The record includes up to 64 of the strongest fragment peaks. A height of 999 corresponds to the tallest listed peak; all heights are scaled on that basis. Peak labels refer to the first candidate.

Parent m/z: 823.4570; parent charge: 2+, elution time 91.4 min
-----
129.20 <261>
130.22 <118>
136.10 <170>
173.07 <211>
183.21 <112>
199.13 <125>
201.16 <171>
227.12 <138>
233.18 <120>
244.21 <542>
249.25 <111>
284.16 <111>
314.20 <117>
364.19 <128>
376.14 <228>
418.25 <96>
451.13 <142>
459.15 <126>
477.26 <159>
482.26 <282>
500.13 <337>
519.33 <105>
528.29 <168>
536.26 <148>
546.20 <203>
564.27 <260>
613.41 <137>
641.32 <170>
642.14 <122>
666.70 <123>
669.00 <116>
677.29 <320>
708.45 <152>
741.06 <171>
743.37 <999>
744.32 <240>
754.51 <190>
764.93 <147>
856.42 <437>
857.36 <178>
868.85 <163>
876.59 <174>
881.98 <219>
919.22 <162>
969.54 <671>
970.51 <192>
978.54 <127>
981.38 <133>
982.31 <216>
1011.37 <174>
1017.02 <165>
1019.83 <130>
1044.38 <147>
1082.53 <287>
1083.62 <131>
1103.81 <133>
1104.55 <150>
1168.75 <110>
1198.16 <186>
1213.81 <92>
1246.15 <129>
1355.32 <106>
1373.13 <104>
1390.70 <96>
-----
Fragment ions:
- a2, 173.07
- b2, 201.16
- y2-NH3, 227.12
- y2, 244.21
- b3-H2O, 284.16
- y5-NH3, 528.29
- a5, 536.26
- b5-H2O, 546.20
- b5, 564.27
- b6, 677.29
- y7, 743.37
- y7 13C, 744.32
- y8, 856.42
- y8 13C, 857.36
- y9, 969.54
- y9 13C, 970.51
- y10, 1082.53
Likeliest peptide: ISTDFLLLPTDSVPK
P(correct): 0.90
PTMs: none; Precursor error: +1.2 ppm; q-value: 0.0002; Order not shown by the fragments: I1-S2, T3-F5, P9-V13, P14-K15

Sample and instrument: Derived from Xenopus laevis. The sample: material: egg extract; extract: biotinylated H3.3 N-terminal tail peptide pull-down, streptavidin beads. Protease for the digest: trypsin. Setup: Orbitrap Fusion, HCD. Low-resolution MS/MS; allow 0.5 m/z on fragment masses.